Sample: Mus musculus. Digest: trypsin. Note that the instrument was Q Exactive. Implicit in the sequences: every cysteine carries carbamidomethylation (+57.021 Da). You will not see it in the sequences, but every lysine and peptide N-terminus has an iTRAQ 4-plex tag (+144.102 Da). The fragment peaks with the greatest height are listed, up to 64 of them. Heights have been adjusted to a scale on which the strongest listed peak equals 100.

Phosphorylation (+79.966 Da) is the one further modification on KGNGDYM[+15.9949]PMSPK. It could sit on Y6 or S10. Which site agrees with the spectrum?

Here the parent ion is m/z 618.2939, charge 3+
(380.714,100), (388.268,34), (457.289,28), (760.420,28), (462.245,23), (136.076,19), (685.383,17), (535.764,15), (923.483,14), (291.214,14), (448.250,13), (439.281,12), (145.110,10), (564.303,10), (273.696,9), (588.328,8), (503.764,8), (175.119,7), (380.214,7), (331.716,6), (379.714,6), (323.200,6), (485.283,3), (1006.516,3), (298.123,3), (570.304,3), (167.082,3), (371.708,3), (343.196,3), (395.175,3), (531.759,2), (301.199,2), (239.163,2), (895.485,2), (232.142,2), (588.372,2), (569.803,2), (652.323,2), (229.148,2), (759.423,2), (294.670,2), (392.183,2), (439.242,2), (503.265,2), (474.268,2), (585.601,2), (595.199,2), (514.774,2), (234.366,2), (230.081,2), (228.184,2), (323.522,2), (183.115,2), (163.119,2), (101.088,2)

The signal assigned to b(6)^2 at 462.245, b(7)^2 at 535.764 and b(6) at 923.483 is compatible with S10 and not with Y6. The site turns out to be S10: KGNGDYM[+15.9949]PMS[+79.9663]PK.

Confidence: 0.99
Matched peaks: immonium Y = 136.076, whole tag = 145.110, y(3)-H3PO4^2 = 229.148, y(1) = 291.214, y(4)-H3PO4^2 = 294.670, b(4)^2 = 323.200, y(5)-H3PO4^2 = 343.196, b(5)-H2O^2 = 371.708, b(5)^2 = 380.714, y(2) = 388.268, y(5)^2 = 392.183, y(3)-H3PO4 = 457.289, b(6)^2 = 462.245, b(7)^2 = 535.764, y(4)-H3PO4 = 588.328, b(3) = 588.372, y(5)-H3PO4 = 685.383, b(5) = 760.420, a(6) = 895.485, b(6) = 923.483, b(7)-CH4SO = 1006.516